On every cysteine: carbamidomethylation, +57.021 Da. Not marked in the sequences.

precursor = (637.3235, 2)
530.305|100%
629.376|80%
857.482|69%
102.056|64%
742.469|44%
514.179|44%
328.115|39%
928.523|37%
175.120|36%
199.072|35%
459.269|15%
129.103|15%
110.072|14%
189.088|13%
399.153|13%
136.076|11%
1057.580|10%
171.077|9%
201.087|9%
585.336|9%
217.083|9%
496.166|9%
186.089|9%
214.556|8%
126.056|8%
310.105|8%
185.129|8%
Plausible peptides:
- ESEADLVANAVR (0.99)
Mods: none
Matched intensity: 86%
Residues the ladder does not order: E1-S2, N9-V11
Fragment assignments:
ion	m/z
y(1) +R	175.120
y(4) +NAV	459.269
y(5) +A	530.305
y(6) +V	629.376
y(7) +L	742.469
y(8) +D	857.482
y(9) +A	928.523
y(10) +E	1057.580
b(2) +ES	217.083
b(2)-18	199.072
b(3)-18	328.115
b(4)-18	399.153
b(5)-18	514.179
a(1)	102.056
a(2)	189.088
internal AN	186.089
internal EA	201.087

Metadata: Sample organism: Microbacterium sp. Conditions of this sample: strain: HG3. Digestion was done with trypsin. The instrument was Q Exactive HF.